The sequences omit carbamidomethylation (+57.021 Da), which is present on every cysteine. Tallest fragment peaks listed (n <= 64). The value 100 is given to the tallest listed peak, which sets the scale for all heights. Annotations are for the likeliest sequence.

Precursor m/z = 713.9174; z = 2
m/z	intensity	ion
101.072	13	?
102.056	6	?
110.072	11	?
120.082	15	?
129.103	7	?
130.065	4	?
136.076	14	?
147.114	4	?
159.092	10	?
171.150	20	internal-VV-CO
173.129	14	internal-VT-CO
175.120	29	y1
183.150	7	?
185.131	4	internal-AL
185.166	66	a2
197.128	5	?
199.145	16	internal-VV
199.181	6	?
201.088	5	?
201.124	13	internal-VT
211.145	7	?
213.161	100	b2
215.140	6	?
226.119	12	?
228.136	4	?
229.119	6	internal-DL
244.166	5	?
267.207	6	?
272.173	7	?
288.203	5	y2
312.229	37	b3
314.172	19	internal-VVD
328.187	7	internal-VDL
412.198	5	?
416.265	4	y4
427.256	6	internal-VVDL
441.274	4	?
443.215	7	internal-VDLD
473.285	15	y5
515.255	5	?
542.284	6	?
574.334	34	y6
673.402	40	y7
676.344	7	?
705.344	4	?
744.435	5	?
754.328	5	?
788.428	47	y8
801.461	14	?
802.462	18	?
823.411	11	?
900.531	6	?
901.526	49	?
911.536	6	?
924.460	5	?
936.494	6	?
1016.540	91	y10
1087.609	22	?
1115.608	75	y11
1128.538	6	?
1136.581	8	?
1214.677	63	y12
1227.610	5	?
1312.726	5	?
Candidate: LVVVDLDVTGGALR (confidence 99%)
Monoisotopic mass: 1425.8191 Da
Precursor error: +0.8 ppm
Matched intensity: 67%
Bonds covered: 10 of 13
Taxon: Streptomyces rimosus
Neutral mass: 1425.820 Da

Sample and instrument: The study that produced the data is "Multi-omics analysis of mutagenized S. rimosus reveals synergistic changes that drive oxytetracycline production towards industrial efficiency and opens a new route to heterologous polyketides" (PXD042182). Derived from Streptomyces rimosus subsp. rimosus. The proteins had been digested by trypsin. MS instrument: Q Exactive HF. Note that fragments of known charge are reported as if singly charged.